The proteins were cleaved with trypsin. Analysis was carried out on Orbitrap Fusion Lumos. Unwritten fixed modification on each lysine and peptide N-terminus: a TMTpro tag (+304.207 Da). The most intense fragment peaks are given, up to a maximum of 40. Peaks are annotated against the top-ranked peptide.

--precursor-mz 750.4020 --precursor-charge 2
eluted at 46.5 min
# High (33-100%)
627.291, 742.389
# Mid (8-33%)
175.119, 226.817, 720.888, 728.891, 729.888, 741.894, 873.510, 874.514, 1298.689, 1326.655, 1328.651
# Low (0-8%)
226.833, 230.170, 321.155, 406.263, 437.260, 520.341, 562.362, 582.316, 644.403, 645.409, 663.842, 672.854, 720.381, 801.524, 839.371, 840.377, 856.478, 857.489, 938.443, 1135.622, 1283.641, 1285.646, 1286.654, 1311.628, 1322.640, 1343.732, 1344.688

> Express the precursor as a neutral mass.
It comes to 1498.789 Da, via (m/z − 1.00728) × 2.

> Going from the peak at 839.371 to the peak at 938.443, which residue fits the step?
Difference 99.072, in line with valine (V) (residue mass 99.068).

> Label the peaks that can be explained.
175.119 = y1+; 627.291 = y5+; 839.371 = y7+; 938.443 = y8+; 406.263 = b1+; 562.362 = b2+; 873.510 = b5+; 437.260 = b5++; 321.155 = y2-NH3+; 644.403 = b3-NH3+; 856.478 = b5-NH3+; 741.894 = prec-NH3++

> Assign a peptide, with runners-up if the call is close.
TRVPDMSAYR - very strong, 99%

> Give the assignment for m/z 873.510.
m/z 873.510 is labelled b5+, which refers to the first 5 residues (TRVPD), charge 1+.